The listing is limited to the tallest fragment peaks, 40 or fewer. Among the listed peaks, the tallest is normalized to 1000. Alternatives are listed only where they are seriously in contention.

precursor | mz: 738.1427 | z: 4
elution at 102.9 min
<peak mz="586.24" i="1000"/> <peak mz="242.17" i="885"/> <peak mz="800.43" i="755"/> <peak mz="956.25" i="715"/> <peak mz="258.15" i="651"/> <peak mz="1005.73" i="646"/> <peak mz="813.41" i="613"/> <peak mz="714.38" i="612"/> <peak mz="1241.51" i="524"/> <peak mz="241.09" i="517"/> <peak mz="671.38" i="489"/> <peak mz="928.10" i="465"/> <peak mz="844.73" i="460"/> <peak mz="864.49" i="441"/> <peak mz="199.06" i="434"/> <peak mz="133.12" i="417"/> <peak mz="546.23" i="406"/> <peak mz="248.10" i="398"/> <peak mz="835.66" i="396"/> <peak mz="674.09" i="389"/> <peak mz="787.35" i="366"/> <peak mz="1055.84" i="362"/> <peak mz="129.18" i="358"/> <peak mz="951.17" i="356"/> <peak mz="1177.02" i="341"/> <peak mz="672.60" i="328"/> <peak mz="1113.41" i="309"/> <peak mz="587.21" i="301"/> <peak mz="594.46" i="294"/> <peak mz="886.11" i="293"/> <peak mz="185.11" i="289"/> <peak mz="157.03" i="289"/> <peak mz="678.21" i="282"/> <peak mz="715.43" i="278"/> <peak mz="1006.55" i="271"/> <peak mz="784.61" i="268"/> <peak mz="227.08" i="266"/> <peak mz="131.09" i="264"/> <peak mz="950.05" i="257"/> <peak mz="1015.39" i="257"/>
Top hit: IQVQEQDVVLQSIDRAIETIHNAAMK (90%)
Mods: none; Molecular formula: C126H213N37O42S; Theoretical neutral mass: 2948.5390 Da; Intensity explained: 30%; Bonds covered: 9 of 25; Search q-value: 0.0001; Neutral mass: 2948.542 Da
Fragment assignments:
<peak mz="586.24" i="1000"/>(n/a) <peak mz="242.17" i="885"/>(b2) <peak mz="800.43" i="755"/>(n/a) <peak mz="956.25" i="715"/>(y17++) <peak mz="258.15" i="651"/>(n/a) <peak mz="1005.73" i="646"/>(y18++) <peak mz="813.41" i="613"/>(n/a) <peak mz="714.38" i="612"/>(n/a) <peak mz="1241.51" i="524"/>(y22++) <peak mz="241.09" i="517"/>(n/a) <peak mz="671.38" i="489"/>(y6) <peak mz="928.10" i="465"/>(n/a) <peak mz="844.73" i="460"/>(n/a) <peak mz="864.49" i="441"/>(n/a) <peak mz="199.06" i="434"/>(n/a) <peak mz="133.12" i="417"/>(n/a) <peak mz="546.23" i="406"/>(n/a) <peak mz="248.10" i="398"/>(n/a) <peak mz="835.66" i="396"/>(y15++) <peak mz="674.09" i="389"/>(n/a) <peak mz="787.35" i="366"/>(n/a) <peak mz="1055.84" i="362"/>(n/a) <peak mz="129.18" i="358"/>(y1-H2O) <peak mz="951.17" i="356"/>(n/a) <peak mz="1177.02" i="341"/>(y21++) <peak mz="672.60" i="328"/>(n/a) <peak mz="1113.41" i="309"/>(n/a) <peak mz="587.21" i="301"/>(n/a) <peak mz="594.46" i="294"/>(y16-NH3+++ or y16-H2O+++) <peak mz="886.11" i="293"/>(n/a) <peak mz="185.11" i="289"/>(n/a) <peak mz="157.03" i="289"/>(n/a) <peak mz="678.21" i="282"/>(y12++) <peak mz="715.43" i="278"/>(n/a) <peak mz="1006.55" i="271"/>(n/a) <peak mz="784.61" i="268"/>(y7) <peak mz="227.08" i="266"/>(n/a) <peak mz="131.09" i="264"/>(n/a) <peak mz="950.05" i="257"/>(n/a) <peak mz="1015.39" i="257"/>(n/a)

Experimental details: The sample was taken from Xenopus laevis. Recorded for this sample: material: egg extract; extract: biotinylated H3.3 N-terminal tail peptide pull-down, streptavidin beads. Digestion enzyme: trypsin. Note that the data were acquired on Orbitrap Fusion with HCD fragmentation. Fragment m/z values are accurate only to about 0.5.